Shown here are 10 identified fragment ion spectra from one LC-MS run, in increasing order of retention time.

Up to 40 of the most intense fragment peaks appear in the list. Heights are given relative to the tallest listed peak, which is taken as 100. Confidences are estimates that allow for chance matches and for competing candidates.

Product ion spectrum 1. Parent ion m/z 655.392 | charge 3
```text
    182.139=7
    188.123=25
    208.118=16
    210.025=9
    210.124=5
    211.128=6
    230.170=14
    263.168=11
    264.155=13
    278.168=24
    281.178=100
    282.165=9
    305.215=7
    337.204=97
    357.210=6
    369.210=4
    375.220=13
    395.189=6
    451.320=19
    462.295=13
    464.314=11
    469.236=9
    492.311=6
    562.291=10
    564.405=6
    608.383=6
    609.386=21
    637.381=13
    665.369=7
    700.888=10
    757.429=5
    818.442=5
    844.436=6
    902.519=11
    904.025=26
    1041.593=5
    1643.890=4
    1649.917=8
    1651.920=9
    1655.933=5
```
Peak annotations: 305.215 (whole tag) | 451.320 (y1) | 462.295 (b3++) | 564.405 (y2) | 665.369 (b6++) | 700.888 (b7++) | 757.429 (b8++) | 1041.593 (y6)
Sequence: [TMTpro]-AK[TMTpro]DYENAIK[TMTpro]
Match confidence: 0.90
Backbone bonds with an ion: 4 of 8
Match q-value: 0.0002

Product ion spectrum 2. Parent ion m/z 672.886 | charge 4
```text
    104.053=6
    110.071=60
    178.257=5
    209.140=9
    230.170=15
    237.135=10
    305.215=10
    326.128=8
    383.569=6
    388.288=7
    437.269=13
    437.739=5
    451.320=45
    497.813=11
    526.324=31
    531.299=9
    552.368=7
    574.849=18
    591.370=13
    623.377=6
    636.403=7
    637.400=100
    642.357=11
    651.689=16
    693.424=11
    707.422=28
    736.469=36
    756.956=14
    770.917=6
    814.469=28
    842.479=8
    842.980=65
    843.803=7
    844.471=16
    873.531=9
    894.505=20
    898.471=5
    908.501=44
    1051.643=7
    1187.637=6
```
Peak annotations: 104.053 (M immonium) | 110.071 (H immonium) | 209.140 (internal HV-CO) | 237.135 (internal HV) | 305.215 (whole tag) | 326.128 (internal GMH) | 437.269 (y4++) | 451.320 (y1) | 497.813 (b3++) | 526.324 (b4++) | 531.299 (y6++) | 574.849 (b5++) | 623.377 (b6++) | 637.400 (y2) | 651.689 (b13+++) | 707.422 (b8++) | 736.469 (y3) | 756.956 (b9++) | 770.917 (y11++) | 814.469 (b10++) | 842.980 (b11++) | 873.531 (y4) | 908.501 (b12++) | 1051.643 (b4)
Sequence: [TMTpro]-QK[TMTpro]EGPPPAVDGMHVWK[TMTpro]
Match confidence: 0.99
Backbone bonds with an ion: 12 of 15
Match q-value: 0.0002

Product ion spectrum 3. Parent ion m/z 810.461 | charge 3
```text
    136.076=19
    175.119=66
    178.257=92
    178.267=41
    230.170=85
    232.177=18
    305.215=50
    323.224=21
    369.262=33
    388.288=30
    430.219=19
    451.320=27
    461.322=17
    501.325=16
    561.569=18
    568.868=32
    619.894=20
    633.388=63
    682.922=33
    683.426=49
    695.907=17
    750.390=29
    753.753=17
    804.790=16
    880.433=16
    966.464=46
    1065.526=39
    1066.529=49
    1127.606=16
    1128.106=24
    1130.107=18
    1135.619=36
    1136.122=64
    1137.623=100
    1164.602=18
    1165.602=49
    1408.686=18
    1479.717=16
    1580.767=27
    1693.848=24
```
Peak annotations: 136.076 (Y immonium) | 175.119 (y1) | 305.215 (whole tag) | 369.262 (b1++) | 568.868 (b5++) | 633.388 (b6++) | 682.922 (b7++) | 683.426 (b7++ isotope) | 750.390 (y6) | 804.790 (parent-NH3+++) | 966.464 (y8) | 1065.526 (y9) | 1066.529 (y9 isotope) | 1164.602 (y10)
Sequence: [TMTpro]-K[TMTpro]ITANEVVSENANYLR
Match confidence: 0.90
Backbone bonds with an ion: 7 of 15
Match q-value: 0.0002

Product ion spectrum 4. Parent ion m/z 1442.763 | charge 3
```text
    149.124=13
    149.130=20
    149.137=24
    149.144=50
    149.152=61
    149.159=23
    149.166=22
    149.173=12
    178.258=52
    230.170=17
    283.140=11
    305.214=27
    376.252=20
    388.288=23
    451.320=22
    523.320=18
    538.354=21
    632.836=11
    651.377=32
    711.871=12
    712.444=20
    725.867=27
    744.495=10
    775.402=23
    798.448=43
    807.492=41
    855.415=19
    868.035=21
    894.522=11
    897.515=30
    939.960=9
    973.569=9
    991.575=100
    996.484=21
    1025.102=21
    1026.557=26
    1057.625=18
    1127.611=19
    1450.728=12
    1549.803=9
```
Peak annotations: 283.140 (internal PAN) | 305.214 (whole tag) | 376.252 (b1) | 451.320 (y1) | 523.320 (b2) | 538.354 (y2) | 632.836 (b8++) | 651.377 (b3) | 712.444 (y8++) | 725.867 (b10++) | 744.495 (internal PTIK[TMTpro]) | 775.402 (b11++) | 798.448 (b4) | 807.492 (y5) | 855.415 (b12++) | 868.035 (y11++) | 894.522 (y6) | 897.515 (b5) | 973.569 (y7-H2O) | 991.575 (y7) | 996.484 (b15++) | 1026.557 (b6) | 1127.611 (b7) | 1450.728 (b10) | 1549.803 (b11)
Sequence: [TMTpro]-AFQFVETHGEVC[Carbamidomethyl]PANWTPESPTIK[TMTpro]PSPTASK[TMTpro]
Match confidence: 0.99
Backbone bonds with an ion: 19 of 30
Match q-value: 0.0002

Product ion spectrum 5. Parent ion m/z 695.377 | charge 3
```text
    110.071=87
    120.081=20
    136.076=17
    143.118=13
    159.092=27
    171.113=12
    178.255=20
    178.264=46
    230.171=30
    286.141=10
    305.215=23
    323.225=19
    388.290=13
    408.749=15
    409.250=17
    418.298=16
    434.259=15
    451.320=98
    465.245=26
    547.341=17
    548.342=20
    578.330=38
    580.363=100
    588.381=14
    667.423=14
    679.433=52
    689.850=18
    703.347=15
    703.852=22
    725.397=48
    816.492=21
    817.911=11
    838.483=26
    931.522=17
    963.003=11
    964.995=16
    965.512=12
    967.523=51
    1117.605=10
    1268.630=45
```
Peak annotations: 110.071 (H immonium) | 120.081 (F immonium) | 159.092 (W immonium) | 305.215 (whole tag) | 408.749 (y4++) | 451.320 (y1) | 465.245 (b1) | 578.330 (b2) | 580.363 (y2) | 679.433 (y3) | 703.347 (b8++) | 703.852 (b8++ isotope) | 725.397 (b3) | 816.492 (y4) | 838.483 (b4) | 931.522 (y5) | 967.523 (b5) | 1117.605 (y6) | 1268.630 (b7)
Sequence: [TMTpro]-C[Carbamidomethyl]IFLEWDHVEK[TMTpro]
Match confidence: 0.99
Backbone bonds with an ion: 10 of 10
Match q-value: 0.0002

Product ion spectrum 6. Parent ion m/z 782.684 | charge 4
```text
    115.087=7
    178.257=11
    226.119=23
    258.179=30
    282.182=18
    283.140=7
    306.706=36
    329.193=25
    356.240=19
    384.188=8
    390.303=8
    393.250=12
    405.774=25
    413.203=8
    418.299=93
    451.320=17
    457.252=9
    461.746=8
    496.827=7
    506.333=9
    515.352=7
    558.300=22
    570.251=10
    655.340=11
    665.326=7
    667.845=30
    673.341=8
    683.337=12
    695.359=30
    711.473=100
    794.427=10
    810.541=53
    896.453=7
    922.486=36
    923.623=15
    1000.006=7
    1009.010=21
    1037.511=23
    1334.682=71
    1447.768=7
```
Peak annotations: 226.119 (internal PQ) | 283.140 (internal PQG) | 329.193 (y3) | 384.188 (internal TPQG) | 390.303 (a1) | 393.250 (internal PPVV) | 413.203 (internal PSID) | 418.299 (b1) | 457.252 (y4) | 461.746 (y9++) | 506.333 (internal PPVVL) | 515.352 (b2) | 558.300 (y5) | 570.251 (internal PQGTGE) | 667.845 (y13++) | 695.359 (y6) | 711.473 (b4) | 794.427 (y7) | 810.541 (b5) | 896.453 (y18++) | 922.486 (y9) | 923.623 (b6) | 1000.006 (y20-H2O++) | 1009.010 (y20++) | 1037.511 (y10) | 1334.682 (y13) | 1447.768 (y14)
Sequence: [TMTpro]-LPPVVLSTPQGTGELPSIDGAVHTQPGR
Match confidence: 0.99
Backbone bonds with an ion: 16 of 27
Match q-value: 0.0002

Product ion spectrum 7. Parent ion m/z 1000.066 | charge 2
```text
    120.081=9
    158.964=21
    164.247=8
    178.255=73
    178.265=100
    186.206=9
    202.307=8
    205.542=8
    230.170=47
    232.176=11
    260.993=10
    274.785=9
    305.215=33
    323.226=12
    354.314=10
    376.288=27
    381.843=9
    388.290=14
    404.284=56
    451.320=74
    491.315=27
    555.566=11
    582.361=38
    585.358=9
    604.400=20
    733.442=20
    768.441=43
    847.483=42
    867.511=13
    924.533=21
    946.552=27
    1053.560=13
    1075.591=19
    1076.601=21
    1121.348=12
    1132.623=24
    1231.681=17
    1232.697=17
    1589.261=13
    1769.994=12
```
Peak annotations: 305.215 (whole tag) | 376.288 (a1) | 404.284 (b1) | 451.320 (y1) | 491.315 (b2) | 582.361 (y2) | 604.400 (b3) | 733.442 (b4) | 768.441 (y3) | 847.483 (b5) | 867.511 (y4) | 924.533 (y5) | 946.552 (b6) | 1053.560 (y6) | 1075.591 (b7) | 1076.601 (b7 isotope) | 1132.623 (b8) | 1231.681 (b9)
Sequence: [TMTpro]-VSLENVEGVWMK[TMTpro]
Match confidence: 0.99
Backbone bonds with an ion: 11 of 11
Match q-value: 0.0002

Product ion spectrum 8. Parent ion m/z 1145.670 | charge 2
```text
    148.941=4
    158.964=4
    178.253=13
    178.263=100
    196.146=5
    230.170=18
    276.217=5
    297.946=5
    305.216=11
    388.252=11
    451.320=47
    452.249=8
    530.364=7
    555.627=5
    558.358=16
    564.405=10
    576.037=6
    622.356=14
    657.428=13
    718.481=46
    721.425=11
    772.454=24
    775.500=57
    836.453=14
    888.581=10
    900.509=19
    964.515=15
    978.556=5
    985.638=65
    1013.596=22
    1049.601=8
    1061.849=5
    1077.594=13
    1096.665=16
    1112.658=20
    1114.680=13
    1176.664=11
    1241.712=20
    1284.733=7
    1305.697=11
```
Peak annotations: 305.216 (whole tag) | 451.320 (y1) | 452.249 (b1) | 558.358 (b3-CH4SO) | 564.405 (y2) | 622.356 (b3) | 657.428 (b4-CH4SO) | 718.481 (y4) | 721.425 (b4) | 772.454 (b5-CH4SO) | 775.500 (y5) | 836.453 (b5) | 888.581 (y6) | 900.509 (b6-CH4SO) | 964.515 (b6) | 985.638 (y7) | 1013.596 (b7-CH4SO) | 1049.601 (a7) | 1077.594 (b7) | 1096.665 (y8-H2O) | 1112.658 (b8-CH4SO) | 1114.680 (y8) | 1176.664 (b8) | 1241.712 (b9-CH4SO) | 1305.697 (b9)
Sequence: [TMTpro]-M[Oxidation]GLVDQLVEPLGPGIK[TMTpro]
Match confidence: 0.99
Backbone bonds with an ion: 13 of 15
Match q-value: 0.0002

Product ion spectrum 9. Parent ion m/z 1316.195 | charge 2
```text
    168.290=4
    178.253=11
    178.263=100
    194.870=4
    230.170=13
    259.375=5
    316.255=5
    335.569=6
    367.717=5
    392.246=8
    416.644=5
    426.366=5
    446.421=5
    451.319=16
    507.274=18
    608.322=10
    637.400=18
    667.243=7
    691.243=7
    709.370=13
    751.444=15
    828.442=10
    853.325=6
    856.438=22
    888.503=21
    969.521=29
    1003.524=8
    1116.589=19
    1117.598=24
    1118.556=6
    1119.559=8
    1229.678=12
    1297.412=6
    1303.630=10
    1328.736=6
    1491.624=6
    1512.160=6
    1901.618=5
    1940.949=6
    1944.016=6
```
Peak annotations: 392.246 (b1) | 451.319 (y1) | 507.274 (b2) | 608.322 (b3) | 637.400 (y2) | 709.370 (b4) | 751.444 (y3) | 828.442 (a5) | 856.438 (b5) | 888.503 (y4) | 969.521 (b6) | 1003.524 (y5) | 1116.589 (b7) | 1117.598 (b7 isotope) | 1118.556 (y6) | 1119.559 (y6 isotope) | 1229.678 (b8) | 1303.630 (y8) | 1328.736 (b9)
Sequence: [TMTpro]-SDTTFLFLVGQDDHNWK[TMTpro]
Match confidence: 0.99
Backbone bonds with an ion: 15 of 16
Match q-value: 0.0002

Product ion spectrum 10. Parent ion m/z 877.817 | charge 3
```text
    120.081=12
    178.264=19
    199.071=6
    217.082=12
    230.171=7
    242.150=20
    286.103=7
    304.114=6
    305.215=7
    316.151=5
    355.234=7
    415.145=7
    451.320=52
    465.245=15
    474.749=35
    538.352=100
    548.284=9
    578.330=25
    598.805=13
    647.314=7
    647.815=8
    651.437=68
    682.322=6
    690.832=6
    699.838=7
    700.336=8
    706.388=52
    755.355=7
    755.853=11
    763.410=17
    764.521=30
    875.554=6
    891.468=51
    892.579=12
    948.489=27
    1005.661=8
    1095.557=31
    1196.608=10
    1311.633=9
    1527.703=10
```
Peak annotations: 120.081 (F immonium) | 199.071 (internal TD-H2O) | 217.082 (internal TD) | 242.150 (internal LQ) | 286.103 (internal TDS-H2O) | 304.114 (internal TDS) | 305.215 (whole tag) | 316.151 (internal SEV) | 355.234 (internal LQL) | 451.320 (y1) | 465.245 (b1) | 538.352 (y2) | 578.330 (b2) | 651.437 (y3) | 706.388 (b3) | 763.410 (b4) | 764.521 (y4) | 875.554 (y5-NH3) | 891.468 (b5) | 892.579 (y5) | 948.489 (b6) | 1005.661 (y6) | 1095.557 (b7) | 1196.608 (b8) | 1311.633 (b9) | 1527.703 (b11)
Sequence: [TMTpro]-C[Carbamidomethyl]LQGQGFTDSEVLQLLSK[TMTpro]
Match confidence: 0.99
Backbone bonds with an ion: 16 of 17
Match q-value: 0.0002

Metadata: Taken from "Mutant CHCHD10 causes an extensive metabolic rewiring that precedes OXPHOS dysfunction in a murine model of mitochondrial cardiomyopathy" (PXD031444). Species: Mus musculus. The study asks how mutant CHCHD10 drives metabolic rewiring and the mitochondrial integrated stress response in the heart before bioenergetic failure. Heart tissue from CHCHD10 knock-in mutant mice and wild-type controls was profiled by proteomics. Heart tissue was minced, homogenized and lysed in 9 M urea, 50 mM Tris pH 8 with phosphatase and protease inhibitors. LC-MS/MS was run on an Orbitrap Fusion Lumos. Sample conditions: material: heart. Digest: trypsin. Acquisition details: instrument Orbitrap Fusion Lumos, fragmentation HCD.